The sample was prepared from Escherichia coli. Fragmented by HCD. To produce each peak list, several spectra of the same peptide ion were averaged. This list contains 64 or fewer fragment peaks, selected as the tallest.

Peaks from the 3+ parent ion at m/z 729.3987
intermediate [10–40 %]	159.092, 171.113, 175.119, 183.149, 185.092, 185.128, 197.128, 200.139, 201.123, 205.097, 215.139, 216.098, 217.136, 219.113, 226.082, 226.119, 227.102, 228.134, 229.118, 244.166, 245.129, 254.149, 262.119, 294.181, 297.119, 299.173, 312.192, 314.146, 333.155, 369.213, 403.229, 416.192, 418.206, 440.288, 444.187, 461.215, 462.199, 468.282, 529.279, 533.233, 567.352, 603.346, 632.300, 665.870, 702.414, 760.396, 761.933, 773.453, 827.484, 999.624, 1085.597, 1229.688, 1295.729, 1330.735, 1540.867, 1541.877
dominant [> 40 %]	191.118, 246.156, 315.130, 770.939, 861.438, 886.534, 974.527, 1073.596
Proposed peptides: {"AFNEALPLTGVVLTKVDGDAR": "99%"}
PTMs: none
Formula: C97H160N26O31
Intensity explained: 61%
Taxon: Escherichia coli
Residues whose order the peaks leave open: A1-F2, P7-L8, G10-V11, G18-D19
Matched peaks:
m/z 175.119: y1
m/z 185.128: int(AL)
m/z 191.118: a2
m/z 197.128: int(LT-H2O)
m/z 215.139: int(LT)
m/z 219.113: b2
m/z 246.156: y2
m/z 262.119: int(FN)
m/z 294.181: int(PLT-H2O)
m/z 297.119: int(NEA-H2O)
m/z 312.192: int(PLT)
m/z 315.130: int(NEA)
m/z 333.155: b3
m/z 369.213: int(PLTG)
m/z 418.206: y4
m/z 444.187: b4-H2O
m/z 462.199: b4
m/z 468.282: int(PLTGV)
m/z 533.233: b5
m/z 567.352: int(PLTGVV)
m/z 632.300: y6
m/z 665.870: y13^2
m/z 760.396: y7
m/z 761.933: y15-H2O^2
m/z 770.939: y15^2
m/z 827.484: b16^2
m/z 861.438: y8
m/z 974.527: y9
m/z 1073.596: y10
m/z 1229.688: y12
m/z 1330.735: y13
m/z 1540.867: y15
m/z 1541.877: y15 isotope